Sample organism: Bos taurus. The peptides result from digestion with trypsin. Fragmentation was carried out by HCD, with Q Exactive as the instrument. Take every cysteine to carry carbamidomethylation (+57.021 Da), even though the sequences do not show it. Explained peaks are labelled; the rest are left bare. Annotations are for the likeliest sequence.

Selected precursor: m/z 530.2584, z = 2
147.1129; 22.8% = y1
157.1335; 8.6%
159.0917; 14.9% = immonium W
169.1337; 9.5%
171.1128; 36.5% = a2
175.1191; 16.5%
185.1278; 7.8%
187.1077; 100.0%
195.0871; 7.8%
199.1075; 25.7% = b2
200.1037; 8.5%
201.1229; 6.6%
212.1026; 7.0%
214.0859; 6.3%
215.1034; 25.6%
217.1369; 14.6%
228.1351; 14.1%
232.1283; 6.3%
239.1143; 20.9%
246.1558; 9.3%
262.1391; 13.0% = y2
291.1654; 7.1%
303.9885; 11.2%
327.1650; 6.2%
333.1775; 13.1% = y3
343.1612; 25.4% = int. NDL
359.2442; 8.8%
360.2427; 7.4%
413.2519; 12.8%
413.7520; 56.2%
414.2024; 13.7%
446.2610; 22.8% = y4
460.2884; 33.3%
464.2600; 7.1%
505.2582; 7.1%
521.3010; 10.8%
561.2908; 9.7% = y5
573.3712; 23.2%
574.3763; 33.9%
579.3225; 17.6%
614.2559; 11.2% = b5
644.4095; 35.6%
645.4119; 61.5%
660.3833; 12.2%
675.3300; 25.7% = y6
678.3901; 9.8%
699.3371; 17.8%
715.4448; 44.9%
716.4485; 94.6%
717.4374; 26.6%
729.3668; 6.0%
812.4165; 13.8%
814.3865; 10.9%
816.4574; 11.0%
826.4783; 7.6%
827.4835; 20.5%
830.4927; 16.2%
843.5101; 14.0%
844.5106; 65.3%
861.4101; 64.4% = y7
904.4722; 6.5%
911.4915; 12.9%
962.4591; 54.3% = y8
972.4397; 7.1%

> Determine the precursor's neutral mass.
M = (m/z − 1.00728) × 2 = 1058.502 Da.

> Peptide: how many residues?
9 residues long.

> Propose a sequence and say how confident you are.
PTWNDLADK
Estimated confidence: 0.99
Other contenders: none found

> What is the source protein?
Thioredoxin domain-containing protein 5 (TXNDC5, A0A3Q1LUG9), residues 102 to 110.